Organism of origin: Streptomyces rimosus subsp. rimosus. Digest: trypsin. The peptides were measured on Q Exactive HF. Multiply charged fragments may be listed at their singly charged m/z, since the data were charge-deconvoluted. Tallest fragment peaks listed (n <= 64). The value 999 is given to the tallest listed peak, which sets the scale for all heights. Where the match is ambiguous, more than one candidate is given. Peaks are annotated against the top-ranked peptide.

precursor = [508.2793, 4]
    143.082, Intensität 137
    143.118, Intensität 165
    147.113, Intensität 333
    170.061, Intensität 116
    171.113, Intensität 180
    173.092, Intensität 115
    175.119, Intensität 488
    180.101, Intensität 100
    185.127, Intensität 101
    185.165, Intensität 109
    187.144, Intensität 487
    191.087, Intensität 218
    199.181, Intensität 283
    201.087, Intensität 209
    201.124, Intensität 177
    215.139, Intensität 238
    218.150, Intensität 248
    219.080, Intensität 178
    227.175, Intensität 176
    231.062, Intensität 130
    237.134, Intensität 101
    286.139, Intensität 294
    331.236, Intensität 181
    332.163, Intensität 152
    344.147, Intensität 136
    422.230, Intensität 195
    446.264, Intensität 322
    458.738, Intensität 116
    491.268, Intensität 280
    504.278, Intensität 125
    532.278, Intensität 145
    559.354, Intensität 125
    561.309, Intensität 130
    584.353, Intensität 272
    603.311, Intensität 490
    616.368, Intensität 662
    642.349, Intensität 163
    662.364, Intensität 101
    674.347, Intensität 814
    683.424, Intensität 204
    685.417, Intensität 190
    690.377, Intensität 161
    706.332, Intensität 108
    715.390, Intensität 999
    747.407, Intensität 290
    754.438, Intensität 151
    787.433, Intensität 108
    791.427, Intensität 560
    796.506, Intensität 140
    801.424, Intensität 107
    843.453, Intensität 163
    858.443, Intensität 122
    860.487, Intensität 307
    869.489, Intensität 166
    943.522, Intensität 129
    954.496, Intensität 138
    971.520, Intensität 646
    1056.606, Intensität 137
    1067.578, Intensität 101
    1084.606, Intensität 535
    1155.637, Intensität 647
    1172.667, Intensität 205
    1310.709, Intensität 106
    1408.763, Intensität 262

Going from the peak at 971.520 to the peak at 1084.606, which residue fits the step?
For a gap of 113.086, the match is leucine or isoleucine (L/I), with residue mass 113.084.

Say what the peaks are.
147.11 (y1), 201.12 (y2-NH3), 218.15 (y2), 286.14 (int. GLD), 331.24 (y3), 422.23 (b7++), 446.26 (y4), 559.35 (y5), 616.37 (y6), 642.35 (b11++), 747.41 (y7), 843.45 (b7), 858.44 (y8-NH3), 943.52 (a8), 954.50 (b8-NH3), 971.52 (b8), 1056.61 (a9), 1067.58 (b9-NH3), 1084.61 (b9), 1155.64 (b10)

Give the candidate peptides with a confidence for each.
KHNLVNHQLAQMGLDLAK
Match confidence: 0.99

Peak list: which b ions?
b7, b8, b9, b10 and b11.